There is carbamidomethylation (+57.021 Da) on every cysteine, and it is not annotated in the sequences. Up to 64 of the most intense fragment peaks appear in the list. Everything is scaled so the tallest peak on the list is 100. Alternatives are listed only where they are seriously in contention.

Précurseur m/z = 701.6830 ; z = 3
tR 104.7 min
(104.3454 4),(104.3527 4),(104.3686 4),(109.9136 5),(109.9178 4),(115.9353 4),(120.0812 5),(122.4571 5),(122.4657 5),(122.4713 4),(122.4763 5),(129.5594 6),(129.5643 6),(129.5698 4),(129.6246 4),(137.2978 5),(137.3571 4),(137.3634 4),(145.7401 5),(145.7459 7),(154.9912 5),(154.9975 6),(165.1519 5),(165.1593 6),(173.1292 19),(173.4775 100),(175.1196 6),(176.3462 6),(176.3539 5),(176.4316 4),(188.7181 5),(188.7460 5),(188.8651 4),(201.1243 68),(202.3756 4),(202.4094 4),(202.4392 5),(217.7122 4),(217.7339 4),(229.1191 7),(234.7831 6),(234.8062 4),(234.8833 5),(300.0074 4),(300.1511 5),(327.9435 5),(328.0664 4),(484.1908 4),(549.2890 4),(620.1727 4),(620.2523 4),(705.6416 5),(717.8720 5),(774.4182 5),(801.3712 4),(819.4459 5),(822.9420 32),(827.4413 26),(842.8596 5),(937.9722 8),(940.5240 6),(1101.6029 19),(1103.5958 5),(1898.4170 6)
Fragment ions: 175.12 y1, 827.44 y8, 940.52 y9, 717.87 y13^2+, 774.42 y14^2+, 822.94 y15^2+, 937.97 y17^2+, 229.12 b2, 201.12 a2
Top hit: DLDDPLLDEHLGPQADALR, probability 90%
Mods: none
Formula: C90H143N25O33
Matched intensity: 30%
Bonds covered: 7 of 18
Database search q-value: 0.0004
Protein match: Peptide chain release factor 3 (prfC, Q726J1)
Protein's organism: Nitratidesulfovibrio vulgaris
Observed mass: 2102.027 Da
Residues the ladder does not order: D1-L2, L7-H10, G12-L18

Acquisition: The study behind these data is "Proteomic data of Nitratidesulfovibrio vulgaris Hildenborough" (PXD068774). The biological material was derived from Nitratidesulfovibrio vulgaris str. Hildenborough. Recorded for this sample: strain: Hildenborough DSM 644; material: whole cell pellet; treatment: no sulfamethoxazole; dose: 0 µM; medium: hydrogen, acetate, sulfate; time: day 31, late stationary phase; extract: tryptic digest of crude extract. Enzyme used for proteolysis: trypsin. The fragmentation method was HCD, and the measurements were made on Orbitrap Fusion.